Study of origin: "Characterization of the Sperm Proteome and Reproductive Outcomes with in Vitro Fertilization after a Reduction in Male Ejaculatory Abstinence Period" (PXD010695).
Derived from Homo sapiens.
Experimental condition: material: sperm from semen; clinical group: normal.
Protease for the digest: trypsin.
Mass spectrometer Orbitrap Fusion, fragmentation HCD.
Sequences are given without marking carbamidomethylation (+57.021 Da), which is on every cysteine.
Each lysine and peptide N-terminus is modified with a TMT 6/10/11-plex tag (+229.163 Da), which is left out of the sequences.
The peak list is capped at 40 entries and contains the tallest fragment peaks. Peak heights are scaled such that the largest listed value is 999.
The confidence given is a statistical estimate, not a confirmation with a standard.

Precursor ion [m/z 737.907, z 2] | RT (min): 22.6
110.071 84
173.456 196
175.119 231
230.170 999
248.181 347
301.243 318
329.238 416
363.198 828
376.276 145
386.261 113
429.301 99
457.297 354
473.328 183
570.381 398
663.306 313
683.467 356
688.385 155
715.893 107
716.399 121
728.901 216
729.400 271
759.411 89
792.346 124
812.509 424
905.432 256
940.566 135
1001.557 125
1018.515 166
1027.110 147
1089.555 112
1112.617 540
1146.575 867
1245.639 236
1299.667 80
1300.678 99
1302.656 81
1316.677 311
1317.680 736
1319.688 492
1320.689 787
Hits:
- VGAILEQGDTSR [0.99]
Modified residues: only the fixed ones | Share of listed intensity explained: 62% | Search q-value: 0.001 | Protein: Pancreatic secretory granule membrane major glycoprotein GP2 (GP2, P55259) | Position in protein: 382-393 | Taxon: Homo sapiens | Specificity: one end was not made by the enzyme | Stretches of unproven order: G8-D9, T10-S11
Ions assigned: 175.119: y1; 363.198: y3; 663.306: y6; 792.346: y7; 905.432: y8; 1018.515: y9; 1089.555: y10; 1146.575: y11; 329.238: b1; 386.261: b2; 457.297: b3; 570.381: b4; 683.467: b5; 812.509: b6; 940.566: b7; 1112.617: b9; 301.243: a1; 429.301: a3; 728.901: p-H2O++; 729.400: p-NH3++; 230.170: whole tag